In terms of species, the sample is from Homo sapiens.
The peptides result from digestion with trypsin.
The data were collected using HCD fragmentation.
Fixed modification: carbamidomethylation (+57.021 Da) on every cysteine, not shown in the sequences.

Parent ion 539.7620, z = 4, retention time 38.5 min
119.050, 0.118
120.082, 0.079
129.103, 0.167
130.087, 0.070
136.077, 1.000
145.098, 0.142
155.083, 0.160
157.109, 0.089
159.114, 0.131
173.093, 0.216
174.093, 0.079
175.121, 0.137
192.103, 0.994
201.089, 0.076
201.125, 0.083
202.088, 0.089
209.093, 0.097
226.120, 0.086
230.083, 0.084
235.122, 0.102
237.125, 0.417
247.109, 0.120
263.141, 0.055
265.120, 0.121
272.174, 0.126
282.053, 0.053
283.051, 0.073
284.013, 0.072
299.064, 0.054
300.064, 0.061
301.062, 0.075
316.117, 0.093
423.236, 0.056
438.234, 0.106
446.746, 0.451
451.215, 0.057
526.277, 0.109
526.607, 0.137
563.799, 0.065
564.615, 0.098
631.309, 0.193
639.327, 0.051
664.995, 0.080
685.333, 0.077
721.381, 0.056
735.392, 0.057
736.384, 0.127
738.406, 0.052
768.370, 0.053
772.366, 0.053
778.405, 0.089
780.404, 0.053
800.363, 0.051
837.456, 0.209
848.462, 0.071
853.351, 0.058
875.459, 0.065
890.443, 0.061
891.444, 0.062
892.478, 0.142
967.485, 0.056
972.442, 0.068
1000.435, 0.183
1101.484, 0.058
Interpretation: YTAEDMYRPHPGFYRPR - very strong, 99%
Modifications: none; Chemical formula: C98H138N28O26S; Theoretical neutral mass: 2155.0058 Da; Explained intensity: 55%; Cleavages seen: 9 of 16; Precursor neutral mass: 2155.019 Da; Order not fixed by the main ion series: A3-E4, M6-R8, P9-H10, P11-G12, F13-R15
Explained peaks: immonium F 120.08; immonium Y 136.08; TA-CO internal 145.10; PG internal 155.08; y1-H2O 157.11; TA internal 173.09; y1 175.12; AE internal 201.09; PH internal 235.12; a2 237.13; b2-H2O 247.11; b2 265.12; y2 272.17; AED internal 316.12; y7-NH3++ 438.23; y7++ 446.75; MYR internal 451.22; y12+++ 526.28; y12+++ iso1 526.61; y9++ 563.80; y13+++ 564.62; y15+++ 631.31; y16+++ 665.00; y5-NH3 721.38; y5 738.41; y6-NH3 778.41; y12-NH3++ 780.40; y7-NH3 875.46; y7 892.48